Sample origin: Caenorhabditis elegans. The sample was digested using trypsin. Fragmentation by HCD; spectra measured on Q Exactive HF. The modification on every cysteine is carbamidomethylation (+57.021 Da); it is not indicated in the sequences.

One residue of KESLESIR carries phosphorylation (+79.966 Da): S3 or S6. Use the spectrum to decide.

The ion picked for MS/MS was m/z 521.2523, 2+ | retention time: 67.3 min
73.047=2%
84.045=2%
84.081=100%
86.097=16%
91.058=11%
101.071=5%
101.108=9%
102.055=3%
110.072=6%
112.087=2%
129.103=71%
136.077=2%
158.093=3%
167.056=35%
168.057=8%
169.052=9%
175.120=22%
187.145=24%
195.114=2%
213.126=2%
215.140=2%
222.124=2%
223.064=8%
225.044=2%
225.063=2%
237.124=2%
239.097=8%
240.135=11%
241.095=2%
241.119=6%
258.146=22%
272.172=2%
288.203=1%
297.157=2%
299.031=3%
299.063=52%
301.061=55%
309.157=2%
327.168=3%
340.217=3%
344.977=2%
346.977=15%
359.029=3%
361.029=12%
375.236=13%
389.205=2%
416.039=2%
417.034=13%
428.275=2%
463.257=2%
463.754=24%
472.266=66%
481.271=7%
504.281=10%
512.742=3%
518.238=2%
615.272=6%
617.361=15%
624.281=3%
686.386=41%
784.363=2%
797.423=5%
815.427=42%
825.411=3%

The site is S3: KES[+79.9663]LESIR. The modification must be on S3, not on S6, to fit y3 at 375.236, y4 at 504.281 and y5 at 617.361.

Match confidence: very strong, 99%
Annotated peaks:
175.120 → y1 +R
288.203 → y2 +I
375.236 → y3 +S
504.281 → y4 +E
617.361 → y5 +L
784.363 → y6 +S[+79.9663]
258.146 → b2 +KE
158.093 → y1-NH3
686.386 → y6-H3PO4
815.427 → y7-H3PO4
240.135 → b2-H2O
241.119 → b2-NH3
327.168 → b3-H3PO4
101.108 → a1
472.266 → p-H3PO4^2+
512.742 → p-NH3^2+
84.045 → imm(E-H2O)
84.081 → imm(K-NH3)
86.097 → imm(L/I)
102.055 → imm(E)
112.087 → imm(R-NH3)